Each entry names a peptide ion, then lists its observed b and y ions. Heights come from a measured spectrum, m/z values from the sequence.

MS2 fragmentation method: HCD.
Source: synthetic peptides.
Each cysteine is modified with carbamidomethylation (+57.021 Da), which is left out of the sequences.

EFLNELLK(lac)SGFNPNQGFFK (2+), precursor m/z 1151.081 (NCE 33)
147.113	16	y1
277.118	26	b2
294.181	14	y2
390.202	11	b3
498.271	22	y4
504.245	12	b4
626.330	15	y5
633.288	18	b5
740.373	6	y6
746.372	6	b6
837.425	100	y7
838.420	18	b14^2+
951.468	25	y8
1098.537	11	y9
1155.558	31	y10
1242.590	74	y11
1442.706	47	y12
1555.790	22	y13
1668.874	10	y14

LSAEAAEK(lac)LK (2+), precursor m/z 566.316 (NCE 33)
147.113	13	y1
201.123	37	b2
260.197	10	y2
272.160	6	b3
330.700	3	y5^2+
401.203	23	b4
430.740	1	y7^2+
460.313	30	y3
472.240	14	b5
543.277	1	b6
589.356	26	y4
660.393	54	y5
672.320	8	b7
731.430	100	y6
860.472	54	y7
872.436	2	b8
931.509	90	y8
1018.542	75	y9

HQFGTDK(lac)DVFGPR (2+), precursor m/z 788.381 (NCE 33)
175.119	71	y1
266.125	52	b2
329.193	9	y3
413.193	6	b3
476.262	16	y4
575.330	31	y5
624.288	18	b10^2+
690.357	12	y6
890.473	24	y7
1005.500	12	y8
1106.548	9	y9
1163.569	47	y10
1310.638	100	y11
1438.696	17	y12

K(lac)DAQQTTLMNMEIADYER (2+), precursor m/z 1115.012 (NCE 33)
175.119	100	y1
304.162	23	y2
316.150	19	b2
387.187	30	b3
467.225	52	y3
515.246	25	b4
582.252	25	y4
653.289	21	y5
766.373	28	y6
824.389	21	b14^2+
1140.499	20	y9
1271.539	24	y10
1485.671	21	y12

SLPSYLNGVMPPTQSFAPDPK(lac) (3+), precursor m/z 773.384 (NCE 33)
110.071	1	y1^2+
201.123	1	b2
219.134	1	y1
298.176	1	b3
316.187	1	y2
385.208	1	b4
775.398	100	b7
829.398	1	y15^2+
885.940	1	y16^2+

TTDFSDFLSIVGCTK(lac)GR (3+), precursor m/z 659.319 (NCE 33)
175.119	100	y1
203.103	21	b2
232.140	26	y2
267.156	8	y4^2+
318.130	18	b3
432.257	18	y3
525.274	10	y9^2+
667.257	35	b6
750.356	67	y6
814.325	24	b7
927.409	12	b8

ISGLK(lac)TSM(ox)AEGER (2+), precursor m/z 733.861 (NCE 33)
175.119	14	y1
201.123	16	b2
258.145	30	b3
304.162	2	y2
361.183	23	y3
371.229	16	b4
398.169	1	y7^2+
490.226	11	y4
548.751	16	y9^2+
561.263	15	y5
571.345	4	b5
605.293	4	y10^2+
633.803	1	y11^2+
677.319	3	y12^2+
708.298	9	y6
795.330	46	y7
896.378	100	y8
1096.494	48	y9
1209.578	4	y10
1266.599	18	y11
1353.631	11	y12

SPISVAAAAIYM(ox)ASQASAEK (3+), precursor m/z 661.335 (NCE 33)
147.113	19	y1
185.092	17	b2
276.155	13	y2
298.176	20	b3
347.193	13	y3
385.208	10	b4
434.225	32	y4
469.716	5	y9^2+
484.277	7	b5
505.262	31	y5
551.248	10	y10^2+
555.314	13	b6
626.351	19	b7
633.320	16	y6
697.388	37	b8
720.352	59	y7
768.425	64	b9
791.389	100	y8
881.509	31	b10
938.425	47	y9
1101.488	43	y10
1214.572	5	y11

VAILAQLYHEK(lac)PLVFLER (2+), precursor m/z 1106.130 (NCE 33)
171.113	20	b2
175.119	31	y1
284.197	61	b3
304.162	6	y2
397.281	18	b4
417.246	6	y3
468.318	16	b5
564.314	23	y4
596.377	26	b6
663.382	6	y5
670.372	17	y10^2+
709.461	14	b7
751.904	6	y11^2+
776.466	3	y6
808.446	4	y12^2+
872.524	4	b8
873.519	66	y7
907.994	13	y14^2+
964.536	13	y15^2+
1009.583	7	b9
1021.078	5	y16^2+
1056.596	8	y17^2+
1073.635	49	y8
1138.625	13	b10
1202.678	68	y9
1338.742	14	b11
1339.737	100	y10
1502.800	80	y11
1548.878	4	b13
1615.884	34	y12
1647.947	4	b14
1743.943	18	y13
1814.980	16	y14
1928.064	5	y15

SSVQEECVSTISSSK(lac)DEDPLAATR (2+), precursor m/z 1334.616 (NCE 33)
175.119	15	y1
276.167	10	y2
347.204	9	y3
418.241	7	y4
531.241	9	b5
628.378	100	y6
660.284	5	b6
743.405	9	y7
872.447	12	y8
987.474	9	y9
1187.590	6	y10
1274.622	44	y11
1361.654	15	y12
1448.686	45	y13
1561.770	12	y14
1662.818	10	y15
1749.850	17	y16
1848.919	6	y17

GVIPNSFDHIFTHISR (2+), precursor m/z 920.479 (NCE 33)
157.097	12	b2
175.119	16	y1
262.151	12	y2
270.181	4	b3
375.235	11	y3
505.780	6	y8^2+
512.294	17	y4
563.294	4	y9^2+
613.342	19	y5
636.828	4	y10^2+
680.344	12	y11^2+
737.365	12	y12^2+
760.410	53	y6
785.892	100	y13^2+
842.434	7	y14^2+
873.494	28	y7
967.463	6	b9
1010.553	59	y8
1080.547	4	b10
1125.580	26	y9
1272.648	15	y10
1359.680	14	y11
1473.723	16	y12
1570.776	74	y13